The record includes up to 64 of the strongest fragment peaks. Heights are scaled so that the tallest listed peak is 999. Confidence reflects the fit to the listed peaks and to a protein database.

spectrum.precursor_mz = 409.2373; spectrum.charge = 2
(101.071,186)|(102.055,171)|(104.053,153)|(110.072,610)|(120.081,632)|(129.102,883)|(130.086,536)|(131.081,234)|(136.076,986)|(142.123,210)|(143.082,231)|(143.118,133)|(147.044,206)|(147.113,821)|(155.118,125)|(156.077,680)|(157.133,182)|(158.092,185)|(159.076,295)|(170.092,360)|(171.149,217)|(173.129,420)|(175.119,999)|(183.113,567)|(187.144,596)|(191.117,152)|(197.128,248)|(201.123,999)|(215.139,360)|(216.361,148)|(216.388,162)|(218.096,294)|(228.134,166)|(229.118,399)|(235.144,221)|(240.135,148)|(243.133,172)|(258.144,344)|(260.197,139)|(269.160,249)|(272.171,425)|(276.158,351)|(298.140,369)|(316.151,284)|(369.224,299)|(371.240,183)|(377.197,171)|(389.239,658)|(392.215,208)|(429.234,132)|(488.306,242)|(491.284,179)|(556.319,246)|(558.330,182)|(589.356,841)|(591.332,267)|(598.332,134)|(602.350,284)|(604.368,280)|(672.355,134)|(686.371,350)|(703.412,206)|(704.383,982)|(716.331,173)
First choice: LDTVLEK (near certain, 99%)
Mods: none
Molecular formula: C36H64N8O13
Calculated mass: 816.4593 Da
Mass error: +0.9 ppm
Share of listed intensity explained: 37%
Backbone bonds with an ion: 6 of 6
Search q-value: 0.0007
Taxon: Homo sapiens
Measured neutral mass: 816.460 Da
Fragment ions:
102.06,imm(E)
129.10,y1-18
130.09,y1-17
147.11,y1
201.12,a2
229.12,b2
258.14,y2-18
276.16,y2
298.14,DTV-18 internal
316.15,DTV internal
389.24,y3
429.23,b4
488.31,y4
589.36,y5
686.37,y6-18
704.38,y6

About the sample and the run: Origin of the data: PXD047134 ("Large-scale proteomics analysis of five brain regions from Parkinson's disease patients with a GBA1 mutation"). The sample is from Homo sapiens. The protease used was trypsin. Instrument used: Q Exactive HF. Fragmentation used: HCD.